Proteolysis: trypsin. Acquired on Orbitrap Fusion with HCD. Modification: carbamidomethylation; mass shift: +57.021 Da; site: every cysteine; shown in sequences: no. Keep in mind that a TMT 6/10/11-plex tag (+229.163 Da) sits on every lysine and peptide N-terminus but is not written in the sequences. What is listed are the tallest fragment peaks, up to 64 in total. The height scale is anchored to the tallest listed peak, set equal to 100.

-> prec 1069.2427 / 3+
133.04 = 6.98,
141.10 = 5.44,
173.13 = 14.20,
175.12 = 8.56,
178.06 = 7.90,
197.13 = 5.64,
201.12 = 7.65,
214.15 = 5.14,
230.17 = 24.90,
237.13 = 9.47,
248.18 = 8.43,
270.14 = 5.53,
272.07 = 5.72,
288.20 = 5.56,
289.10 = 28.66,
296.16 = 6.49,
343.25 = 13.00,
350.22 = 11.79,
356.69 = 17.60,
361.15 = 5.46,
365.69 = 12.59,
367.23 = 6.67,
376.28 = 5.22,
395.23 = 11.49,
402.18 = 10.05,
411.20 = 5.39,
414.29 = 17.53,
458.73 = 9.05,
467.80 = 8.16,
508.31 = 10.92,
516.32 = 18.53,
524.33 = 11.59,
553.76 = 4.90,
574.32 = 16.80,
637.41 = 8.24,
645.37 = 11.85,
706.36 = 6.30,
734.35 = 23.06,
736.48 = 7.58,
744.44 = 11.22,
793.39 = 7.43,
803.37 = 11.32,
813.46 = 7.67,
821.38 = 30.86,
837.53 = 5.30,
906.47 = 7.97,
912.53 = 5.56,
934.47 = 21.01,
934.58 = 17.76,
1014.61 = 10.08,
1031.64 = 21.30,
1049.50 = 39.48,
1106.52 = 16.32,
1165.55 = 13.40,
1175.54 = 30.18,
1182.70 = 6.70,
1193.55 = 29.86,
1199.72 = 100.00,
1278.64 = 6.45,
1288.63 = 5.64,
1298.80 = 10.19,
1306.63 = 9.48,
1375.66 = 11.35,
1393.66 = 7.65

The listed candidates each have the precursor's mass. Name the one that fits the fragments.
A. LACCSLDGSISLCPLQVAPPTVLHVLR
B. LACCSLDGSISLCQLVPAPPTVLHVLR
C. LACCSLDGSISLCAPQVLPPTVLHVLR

Answer: B
The b and y ion matches total 21 for A, 23 for B and 21 for C.

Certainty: very strong
Ion assignments: [(1199.72, "y(11)"), (1049.50, "b(7)"), (821.38, "b(5)"), (1175.54, "b(9)-H2O"), (1193.55, "b(9)"), (289.10, "int(CQ)"), (230.17, "whole tag"), (734.35, "b(4)"), (1031.64, "y(9)"), (934.47, "b(6)"), (516.32, "y(9)²⁺"), (934.58, "y(8)"), (414.29, "b(2)"), (574.32, "b(3)"), (1106.52, "b(8)"), (173.13, "int(SL-CO)"), (1165.55, "a(9)"), (343.25, "b(1)"), (645.37, "int(PPTVLH)"), (350.22, "int(VLH)"), (524.33, "y(4)"), (395.23, "int(PPTV)"), (1375.66, "b(11)-H2O"), (803.37, "b(5)-H2O"), (508.31, "int(PPTVL)"), (1298.80, "y(12)"), (1014.61, "y(9)-NH3"), (402.18, "int(LCQ)"), (1306.63, "b(10)"), (237.13, "int(HV)"), (175.12, "y(1)"), (637.41, "y(5)"), (467.80, "y(8)²⁺"), (906.47, "a(6)"), (201.12, "int(SL)"), (1393.66, "b(11)"), (736.48, "y(6)"), (793.39, "a(5)"), (133.04, "imm C(cam)"), (1182.70, "y(11)-NH3"), (296.16, "int(PPT)"), (1278.64, "a(10)"), (706.36, "a(4)"), (197.13, "int(VP)"), (1288.63, "b(10)-H2O"), (288.20, "y(2)"), (361.15, "int(CSL)"), (837.53, "y(7)")]